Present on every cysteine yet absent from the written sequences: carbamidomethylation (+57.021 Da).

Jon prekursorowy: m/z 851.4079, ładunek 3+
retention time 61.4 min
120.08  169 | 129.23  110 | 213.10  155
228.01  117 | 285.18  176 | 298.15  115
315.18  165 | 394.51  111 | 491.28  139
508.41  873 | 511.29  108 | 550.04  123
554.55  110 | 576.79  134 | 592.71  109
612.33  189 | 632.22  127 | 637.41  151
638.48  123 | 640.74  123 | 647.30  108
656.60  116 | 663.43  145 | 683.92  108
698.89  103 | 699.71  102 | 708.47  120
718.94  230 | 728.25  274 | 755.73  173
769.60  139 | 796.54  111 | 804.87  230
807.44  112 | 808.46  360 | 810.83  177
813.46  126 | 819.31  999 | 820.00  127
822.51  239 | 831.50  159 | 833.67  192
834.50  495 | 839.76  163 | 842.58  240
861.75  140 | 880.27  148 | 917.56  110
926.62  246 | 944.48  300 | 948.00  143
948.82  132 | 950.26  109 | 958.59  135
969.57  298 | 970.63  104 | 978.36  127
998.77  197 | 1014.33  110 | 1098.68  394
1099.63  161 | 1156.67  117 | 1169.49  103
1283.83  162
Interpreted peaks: {"508.41": "y4+", "637.41": "y5+ +E", "708.47": "y6+ +A", "822.51": "y7+ +N", "969.57": "y8+ +F", "550.04": "y9++ +E", "1283.83": "y11+ +NA", "698.89": "y12++ +L", "804.87": "y14++ +PD", "861.75": "y15++ +L", "819.31": "y24+++", "831.50": "b10+", "944.48": "b11+ +L", "1156.67": "b13+ +PD", "728.25": "b16++ +LNA", "958.59": "b20++", "813.46": "b10-H2O+", "718.94": "b16-H2O++", "1098.68": "y9+ or y21++", "120.08": "Imm-F", "970.63": "y8+ M+1"}
Candidate sequences:
1. PTGTGSGGSELPDLNAEFNAEPHVR | 0.90
Modifications: none
Elemental formula: C108H166N32O40
Matched intensity: 45%
Bonds covered: 11 of 24
From protein: Peptidyl-prolyl cis-trans isomerase (ppiB, A0A1S1P3R2)
Taxon: Methylorubrum extorquens
Measured neutral mass: 2551.202 Da
Peptide ends: one end was not made by the enzyme
Residues whose order the peaks leave open: T2-E10, P12-D13, N15-A16, P22-R25

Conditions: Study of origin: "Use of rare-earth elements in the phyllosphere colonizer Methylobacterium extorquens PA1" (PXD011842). Sample source (organism): Methylorubrum extorquens PA1. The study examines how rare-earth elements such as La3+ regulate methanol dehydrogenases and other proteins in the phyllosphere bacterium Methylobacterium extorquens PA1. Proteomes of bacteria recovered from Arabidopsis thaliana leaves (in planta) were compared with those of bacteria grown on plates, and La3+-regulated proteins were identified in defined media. Sample details: strain: PA1; material: bacterial cells. Protein cleavage by trypsin. Instrument: Orbitrap Fusion; fragmentation: HCD. MS2 resolution: low (0.5 m/z tolerance).